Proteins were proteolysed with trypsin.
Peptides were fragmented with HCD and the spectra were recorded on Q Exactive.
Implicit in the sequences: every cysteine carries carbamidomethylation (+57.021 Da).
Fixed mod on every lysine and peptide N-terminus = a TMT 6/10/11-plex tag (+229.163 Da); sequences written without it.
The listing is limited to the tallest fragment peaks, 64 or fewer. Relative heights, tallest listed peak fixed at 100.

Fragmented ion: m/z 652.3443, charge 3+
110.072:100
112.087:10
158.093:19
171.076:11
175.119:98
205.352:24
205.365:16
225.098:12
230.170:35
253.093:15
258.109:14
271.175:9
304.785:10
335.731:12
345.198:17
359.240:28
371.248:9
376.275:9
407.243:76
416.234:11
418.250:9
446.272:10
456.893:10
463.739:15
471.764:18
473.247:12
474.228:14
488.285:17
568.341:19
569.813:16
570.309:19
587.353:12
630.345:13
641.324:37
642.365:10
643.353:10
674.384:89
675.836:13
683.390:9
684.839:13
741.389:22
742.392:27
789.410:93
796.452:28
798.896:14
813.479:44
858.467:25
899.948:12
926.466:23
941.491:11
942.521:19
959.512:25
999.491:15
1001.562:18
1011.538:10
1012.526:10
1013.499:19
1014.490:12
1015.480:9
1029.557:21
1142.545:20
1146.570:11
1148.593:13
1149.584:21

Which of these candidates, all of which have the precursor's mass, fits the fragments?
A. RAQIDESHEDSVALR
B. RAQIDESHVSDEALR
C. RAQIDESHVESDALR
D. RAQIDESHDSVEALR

Answer: D, RAQIDESHDSVEALR. Matched b and y ions per candidate: 13 for A, 14 for B, 14 for C and 18 for D.

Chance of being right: 99%
Fragment assignments: 175.119 (y1), 359.240 (y3), 488.285 (y4), 587.353 (y5), 674.384 (y6), 789.410 (y7), 926.466 (y8), 463.739 (y8++), 1013.499 (y9), 1142.545 (y10), 813.479 (b5), 407.243 (b5++), 942.521 (b6), 471.764 (b6++), 1029.557 (b7), 641.324 (b9++), 684.839 (b10++), 798.896 (b12++), 158.093 (y1-NH3), 271.175 (y2-NH3), 568.341 (b3-NH3), 796.452 (b5-NH3), 1011.538 (b7-H2O), 1012.526 (b7-NH3), 1148.593 (b8-H2O), 1149.584 (b8-NH3), 675.836 (b10-H2O++), 1001.562 (a7), 225.098 (internal SH), 253.093 (internal HD), 110.072 (H immonium), 112.087 (R-NH3 immonium), 230.170 (cleaved tag)